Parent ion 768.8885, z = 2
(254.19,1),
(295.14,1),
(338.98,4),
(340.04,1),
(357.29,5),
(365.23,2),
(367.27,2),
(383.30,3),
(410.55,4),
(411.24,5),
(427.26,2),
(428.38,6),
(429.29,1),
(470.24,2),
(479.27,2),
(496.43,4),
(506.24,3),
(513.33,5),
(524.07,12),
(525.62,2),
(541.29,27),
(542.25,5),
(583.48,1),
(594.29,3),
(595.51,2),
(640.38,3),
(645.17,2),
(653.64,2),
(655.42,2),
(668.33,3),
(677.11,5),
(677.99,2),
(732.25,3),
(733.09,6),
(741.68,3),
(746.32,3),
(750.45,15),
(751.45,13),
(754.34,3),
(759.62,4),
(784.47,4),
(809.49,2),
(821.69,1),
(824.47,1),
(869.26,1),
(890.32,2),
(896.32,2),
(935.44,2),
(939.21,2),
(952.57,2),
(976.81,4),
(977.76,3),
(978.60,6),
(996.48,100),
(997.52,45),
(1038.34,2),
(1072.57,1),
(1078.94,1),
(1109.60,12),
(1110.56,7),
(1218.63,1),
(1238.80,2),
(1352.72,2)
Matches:
1. LANELPDW[Trp->Kynurenin]FQTAK: 85%
2. anything else: 15%
PTMs: oxidation to kynurenine on W8; Formula: C70H105N17O22; Calculated mass: 1535.7620 Da; Precursor error: +0.3 ppm; Source protein: Tight junction protein 2 (TJP2, Q9UDY2)
Peak identities:
(254.19,1) "unassigned",
(295.14,1) "unassigned",
(338.98,4) "unassigned",
(340.04,1) "unassigned",
(357.29,5) "unassigned",
(365.23,2) "unassigned",
(367.27,2) "unassigned",
(383.30,3) "unassigned",
(410.55,4) "unassigned",
(411.24,5) "b4-NH3",
(427.26,2) "unassigned",
(428.38,6) "b4",
(429.29,1) "unassigned",
(470.24,2) "unassigned",
(479.27,2) "unassigned",
(496.43,4) "unassigned",
(506.24,3) "unassigned",
(513.33,5) "a5",
(524.07,12) "unassigned",
(525.62,2) "unassigned",
(541.29,27) "b5",
(542.25,5) "b5 isotope",
(583.48,1) "unassigned",
(594.29,3) "y5",
(595.51,2) "unassigned",
(640.38,3) "unassigned",
(645.17,2) "unassigned",
(653.64,2) "unassigned",
(655.42,2) "unassigned",
(668.33,3) "unassigned",
(677.11,5) "unassigned",
(677.99,2) "unassigned",
(732.25,3) "unassigned",
(733.09,6) "unassigned",
(741.68,3) "unassigned",
(746.32,3) "unassigned",
(750.45,15) "unassigned",
(751.45,13) "unassigned",
(754.34,3) "unassigned",
(759.62,4) "unassigned",
(784.47,4) "y6",
(809.49,2) "unassigned",
(821.69,1) "unassigned",
(824.47,1) "unassigned",
(869.26,1) "unassigned",
(890.32,2) "unassigned",
(896.32,2) "unassigned",
(935.44,2) "unassigned",
(939.21,2) "unassigned",
(952.57,2) "unassigned",
(976.81,4) "unassigned",
(977.76,3) "unassigned",
(978.60,6) "y8-H2O",
(996.48,100) "y8",
(997.52,45) "y8 isotope",
(1038.34,2) "unassigned",
(1072.57,1) "b9-H2O",
(1078.94,1) "unassigned",
(1109.60,12) "y9",
(1110.56,7) "y9 isotope",
(1218.63,1) "b10",
(1238.80,2) "unassigned",
(1352.72,2) "y11"

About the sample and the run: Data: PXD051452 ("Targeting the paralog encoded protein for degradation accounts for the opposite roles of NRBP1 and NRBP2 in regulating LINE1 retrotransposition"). The analysed material came from Homo sapiens. Experimental condition: strain: MCF-7; material: cells; extract: immunoprecipitate, in-gel trypsin digest. The digestion used trypsin. Fragment m/z values are accurate only to about 0.5.